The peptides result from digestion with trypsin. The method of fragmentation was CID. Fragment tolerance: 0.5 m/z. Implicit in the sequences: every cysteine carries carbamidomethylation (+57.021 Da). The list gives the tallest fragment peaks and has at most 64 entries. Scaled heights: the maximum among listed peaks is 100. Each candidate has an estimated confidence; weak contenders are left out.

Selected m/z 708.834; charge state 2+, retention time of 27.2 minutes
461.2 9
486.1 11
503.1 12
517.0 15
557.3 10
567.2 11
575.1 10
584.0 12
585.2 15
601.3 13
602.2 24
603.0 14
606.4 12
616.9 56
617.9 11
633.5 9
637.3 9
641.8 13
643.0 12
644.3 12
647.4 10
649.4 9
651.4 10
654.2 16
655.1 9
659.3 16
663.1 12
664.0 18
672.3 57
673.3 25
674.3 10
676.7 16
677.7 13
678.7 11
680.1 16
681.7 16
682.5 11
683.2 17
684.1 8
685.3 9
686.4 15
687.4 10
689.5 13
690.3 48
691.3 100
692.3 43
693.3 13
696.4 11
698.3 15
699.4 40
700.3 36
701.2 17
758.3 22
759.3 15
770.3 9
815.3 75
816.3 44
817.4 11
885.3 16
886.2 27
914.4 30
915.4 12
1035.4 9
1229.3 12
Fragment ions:
461.2,y4
758.3,y7
815.3,y8
914.4,y9
503.1,b5
602.2,b6
557.3,y5-17
644.3,y6-17
486.1,b5-17
585.2,b6-17
699.4,prec-18^2+
816.3,y8 isotope
915.4,y9 isotope
Proposed sequence: GDSNEVGPSIENAK
Estimated confidence: 0.90
Formula: C57H93N17O25
Bonds covered: 4 of 13
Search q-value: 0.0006
Order not shown by the fragments: G1-E5, P8-I10, E11-K14